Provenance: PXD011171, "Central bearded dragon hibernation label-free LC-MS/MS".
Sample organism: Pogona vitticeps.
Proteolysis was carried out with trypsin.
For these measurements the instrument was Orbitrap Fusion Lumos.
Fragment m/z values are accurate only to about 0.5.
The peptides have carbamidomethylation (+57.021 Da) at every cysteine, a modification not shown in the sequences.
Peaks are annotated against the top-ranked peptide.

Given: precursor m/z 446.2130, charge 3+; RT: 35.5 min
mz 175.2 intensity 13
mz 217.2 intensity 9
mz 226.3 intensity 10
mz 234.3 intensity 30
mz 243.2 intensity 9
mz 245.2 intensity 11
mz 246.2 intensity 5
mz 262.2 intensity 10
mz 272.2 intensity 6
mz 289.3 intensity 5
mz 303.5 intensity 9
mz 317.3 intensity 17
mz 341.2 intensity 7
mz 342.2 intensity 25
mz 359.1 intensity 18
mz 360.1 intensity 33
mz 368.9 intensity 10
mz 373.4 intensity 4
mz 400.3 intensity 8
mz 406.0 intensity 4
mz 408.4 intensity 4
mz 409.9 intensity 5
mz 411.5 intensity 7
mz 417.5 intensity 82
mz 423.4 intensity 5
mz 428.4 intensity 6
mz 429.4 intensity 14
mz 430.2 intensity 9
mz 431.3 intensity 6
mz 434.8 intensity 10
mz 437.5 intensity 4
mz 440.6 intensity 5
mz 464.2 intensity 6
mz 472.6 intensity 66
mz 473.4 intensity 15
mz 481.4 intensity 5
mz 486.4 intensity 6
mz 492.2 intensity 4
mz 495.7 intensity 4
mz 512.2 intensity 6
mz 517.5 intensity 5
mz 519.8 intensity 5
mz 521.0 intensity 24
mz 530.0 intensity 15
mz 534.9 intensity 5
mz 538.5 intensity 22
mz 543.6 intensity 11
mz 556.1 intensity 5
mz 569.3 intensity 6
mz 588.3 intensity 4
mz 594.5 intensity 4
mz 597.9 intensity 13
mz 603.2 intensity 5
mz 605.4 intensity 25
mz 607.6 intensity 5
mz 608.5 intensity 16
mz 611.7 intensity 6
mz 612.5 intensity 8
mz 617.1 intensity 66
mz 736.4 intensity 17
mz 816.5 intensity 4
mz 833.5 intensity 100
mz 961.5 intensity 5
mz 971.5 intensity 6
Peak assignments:
m/z 175.2: y1
m/z 317.3: y3
m/z 605.4: y5
m/z 303.5: y5++
m/z 736.4: y6
m/z 368.9: y6++
m/z 833.5: y7
m/z 417.5: y7++
m/z 961.5: y8
m/z 481.4: y8++
m/z 538.5: y9++
m/z 262.2: b2
m/z 816.5: y7-NH3
m/z 245.2: b2-NH3
m/z 234.3: a2
Match: NFNQPMCKAAR [near certain]
Modifications: only the fixed ones; Monoisotopic mass: 1335.6176 Da; Mass error: -0.3 ppm; Matched intensity: 40%; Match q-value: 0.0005; Protein: Succinyl-CoA:3-ketoacid-coenzyme A transferase (OXCT1, A0A6J0SSC6); Position in protein: 241-251